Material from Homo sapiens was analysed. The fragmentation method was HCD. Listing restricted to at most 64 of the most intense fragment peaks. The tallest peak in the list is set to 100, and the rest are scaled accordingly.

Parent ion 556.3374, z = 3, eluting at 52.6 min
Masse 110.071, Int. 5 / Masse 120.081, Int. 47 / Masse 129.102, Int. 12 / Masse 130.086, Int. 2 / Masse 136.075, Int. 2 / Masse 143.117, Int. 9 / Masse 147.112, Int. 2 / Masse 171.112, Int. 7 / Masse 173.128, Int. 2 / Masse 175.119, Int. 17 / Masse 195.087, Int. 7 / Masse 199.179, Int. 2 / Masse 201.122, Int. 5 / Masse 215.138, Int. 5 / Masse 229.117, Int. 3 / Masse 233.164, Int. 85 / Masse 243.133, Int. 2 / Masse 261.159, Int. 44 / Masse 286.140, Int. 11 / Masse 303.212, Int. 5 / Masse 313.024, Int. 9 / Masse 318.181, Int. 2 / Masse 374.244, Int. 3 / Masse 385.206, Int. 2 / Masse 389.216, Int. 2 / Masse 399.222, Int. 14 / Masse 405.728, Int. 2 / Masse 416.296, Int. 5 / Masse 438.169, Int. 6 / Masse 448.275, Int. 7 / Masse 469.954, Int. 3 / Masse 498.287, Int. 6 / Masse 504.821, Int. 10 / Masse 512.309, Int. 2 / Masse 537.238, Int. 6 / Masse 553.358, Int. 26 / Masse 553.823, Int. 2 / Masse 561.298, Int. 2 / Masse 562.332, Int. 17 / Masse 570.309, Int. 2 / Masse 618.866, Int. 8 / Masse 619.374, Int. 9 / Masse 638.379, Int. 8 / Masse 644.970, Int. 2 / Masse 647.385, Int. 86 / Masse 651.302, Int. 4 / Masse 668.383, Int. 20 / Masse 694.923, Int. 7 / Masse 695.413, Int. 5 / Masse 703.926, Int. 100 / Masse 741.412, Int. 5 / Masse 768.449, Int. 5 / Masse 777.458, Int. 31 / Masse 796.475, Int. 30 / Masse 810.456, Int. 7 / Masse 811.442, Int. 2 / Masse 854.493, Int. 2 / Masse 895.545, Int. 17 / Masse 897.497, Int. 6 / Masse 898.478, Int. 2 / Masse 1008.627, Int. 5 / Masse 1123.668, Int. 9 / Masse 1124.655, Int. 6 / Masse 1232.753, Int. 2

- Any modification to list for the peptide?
  No.

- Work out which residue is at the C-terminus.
  R (arginine).

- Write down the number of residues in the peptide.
  It has 14 residues.

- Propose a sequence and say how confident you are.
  {"LFIGIDLVKDHLKR": "high, 99%"}

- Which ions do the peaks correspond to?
  y1 (175.119) | y2 (303.212) | y3 (416.296) | y4 (553.358) | y5 (668.383) | y6 (796.475) | y7 (895.545) | y7 2+ (448.275) | y8 (1008.627) | y8 2+ (504.821) | y9 (1123.668) | y9 2+ (562.332) | y10 2+ (618.866) | y11 2+ (647.385) | y12 2+ (703.926) | y13 2+ (777.458) | b2 (261.159) | b3 (374.244) | y9-NH3 2+ (553.823) | y11-H2O 2+ (638.379) | y12-H2O 2+ (694.923) | y12-NH3 2+ (695.413) | y13-H2O 2+ (768.449) | a2 (233.164) | internal IG-CO (143.117) | internal IG (171.112) | internal ID-CO (201.122) | internal ID (229.117) | internal GID (286.140) | internal FIG (318.181) | internal IGID (399.222) | immonium H (110.071) | immonium F (120.081)

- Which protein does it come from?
  Ethanolamine-phosphate phospho-lyase (ETNPPL, Q8TBG4), residues 365 to 378.

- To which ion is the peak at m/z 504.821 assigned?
  The annotation at m/z 504.821 is y8 2+, which stands for the last 8 residues (LVKDHLKR), charge 2+.